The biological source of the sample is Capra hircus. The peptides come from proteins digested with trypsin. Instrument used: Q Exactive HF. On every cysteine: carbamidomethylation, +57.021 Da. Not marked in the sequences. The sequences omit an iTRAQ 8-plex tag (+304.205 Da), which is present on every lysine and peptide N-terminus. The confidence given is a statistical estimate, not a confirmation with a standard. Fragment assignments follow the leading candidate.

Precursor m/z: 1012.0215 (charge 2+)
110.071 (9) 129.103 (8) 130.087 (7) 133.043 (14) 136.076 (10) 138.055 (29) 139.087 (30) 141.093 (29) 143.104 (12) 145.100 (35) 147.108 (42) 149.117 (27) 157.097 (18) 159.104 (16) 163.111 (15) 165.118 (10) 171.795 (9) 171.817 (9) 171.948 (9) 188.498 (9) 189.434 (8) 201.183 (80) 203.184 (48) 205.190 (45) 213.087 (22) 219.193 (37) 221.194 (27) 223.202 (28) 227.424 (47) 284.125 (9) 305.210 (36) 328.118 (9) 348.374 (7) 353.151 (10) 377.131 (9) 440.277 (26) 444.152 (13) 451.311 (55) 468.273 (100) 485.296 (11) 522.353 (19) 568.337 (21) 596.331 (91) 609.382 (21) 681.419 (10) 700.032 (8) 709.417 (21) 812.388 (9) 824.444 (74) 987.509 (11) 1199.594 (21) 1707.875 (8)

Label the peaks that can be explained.
- immonium C(cam), 133.043
- immonium Y, 136.076
- intact tag, 305.210
- a1, 440.277
- internal PDAC, 444.152
- y1, 451.311
- b1, 468.273
- y2, 522.353
- a2, 568.337
- b2, 596.331
- y3, 609.382
- a3, 681.419
- b3, 709.417
- b4, 824.444
- y6, 987.509
- y8, 1199.594

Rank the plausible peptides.
YQIDPDACFSAK
Confidence: 99%